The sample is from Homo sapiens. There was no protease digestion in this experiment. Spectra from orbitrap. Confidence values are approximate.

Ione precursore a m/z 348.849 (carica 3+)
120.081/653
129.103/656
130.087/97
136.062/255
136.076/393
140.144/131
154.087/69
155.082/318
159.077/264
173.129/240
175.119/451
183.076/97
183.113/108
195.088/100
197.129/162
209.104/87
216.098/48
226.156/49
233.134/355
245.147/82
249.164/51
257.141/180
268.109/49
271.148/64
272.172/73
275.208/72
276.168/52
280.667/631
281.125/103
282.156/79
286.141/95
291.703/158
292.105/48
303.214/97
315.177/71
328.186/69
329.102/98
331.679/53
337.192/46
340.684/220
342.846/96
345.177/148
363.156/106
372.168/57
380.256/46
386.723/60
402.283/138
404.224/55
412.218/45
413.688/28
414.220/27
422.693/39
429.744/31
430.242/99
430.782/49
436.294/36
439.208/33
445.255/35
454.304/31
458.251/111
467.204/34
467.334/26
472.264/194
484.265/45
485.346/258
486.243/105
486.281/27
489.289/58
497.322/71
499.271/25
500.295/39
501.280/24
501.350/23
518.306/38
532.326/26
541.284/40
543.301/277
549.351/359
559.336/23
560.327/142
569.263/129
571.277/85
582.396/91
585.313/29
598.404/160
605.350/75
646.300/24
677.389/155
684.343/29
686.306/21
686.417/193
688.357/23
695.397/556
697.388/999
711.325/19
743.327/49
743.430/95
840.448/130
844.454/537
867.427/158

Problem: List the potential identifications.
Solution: EAFHAGRTR [99%]

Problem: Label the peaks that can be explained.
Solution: 175.119 (y1) | 276.168 (y2) | 489.289 (y4) | 245.147 (y4²⁺) | 560.327 (y5) | 280.667 (y5²⁺) | 697.388 (y6) | 233.134 (y6³⁺) | 844.454 (y7) | 282.156 (y7³⁺) | 458.251 (y8²⁺) | 472.264 (y4-NH3) | 543.301 (y5-NH3) | 340.684 (y6-NH3²⁺) | 414.220 (y7-NH3²⁺) | 183.076 (b2-H2O) | 467.204 (b4-H2O) | 342.846 (prec-H2O³⁺) | 315.177 (int(GRT)) | 120.081 (Imm-F)